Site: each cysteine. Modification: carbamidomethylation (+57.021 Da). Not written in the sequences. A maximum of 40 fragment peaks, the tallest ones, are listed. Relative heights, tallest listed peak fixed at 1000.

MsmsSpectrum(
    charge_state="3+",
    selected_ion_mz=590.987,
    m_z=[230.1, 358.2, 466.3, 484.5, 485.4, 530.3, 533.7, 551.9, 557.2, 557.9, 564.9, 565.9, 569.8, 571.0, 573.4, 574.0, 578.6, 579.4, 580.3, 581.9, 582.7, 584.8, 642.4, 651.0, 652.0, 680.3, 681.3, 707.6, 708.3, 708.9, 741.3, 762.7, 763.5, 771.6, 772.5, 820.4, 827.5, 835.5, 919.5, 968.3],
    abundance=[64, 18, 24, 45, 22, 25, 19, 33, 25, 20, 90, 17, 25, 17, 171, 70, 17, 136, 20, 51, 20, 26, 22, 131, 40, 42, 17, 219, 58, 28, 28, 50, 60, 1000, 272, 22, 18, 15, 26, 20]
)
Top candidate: TQQIQLQEQEITRR
Estimated confidence: 0.90
Other possibilities: none found
PTMs: none | Chemical formula: C73H127N25O26 | Calculated mass: 1769.9384 Da | Intensity explained: 48% | Cleavages seen: 4 of 13 | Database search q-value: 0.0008
Ion assignments: 530.3 -> y8^2; 651.0 -> y10^2; 707.6 -> y11^2; 771.6 -> y12^2; 230.1 -> b2; 358.2 -> b3

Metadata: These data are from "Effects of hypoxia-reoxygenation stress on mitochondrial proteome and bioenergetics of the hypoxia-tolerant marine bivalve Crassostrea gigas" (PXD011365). The sample was sourced from Magallana gigas. Recorded for this sample: material: gill mitochondria; extract: phosphoprotein-enriched mitochondrial proteins. Proteolysis: trypsin. Fragment tolerance: 0.5 m/z.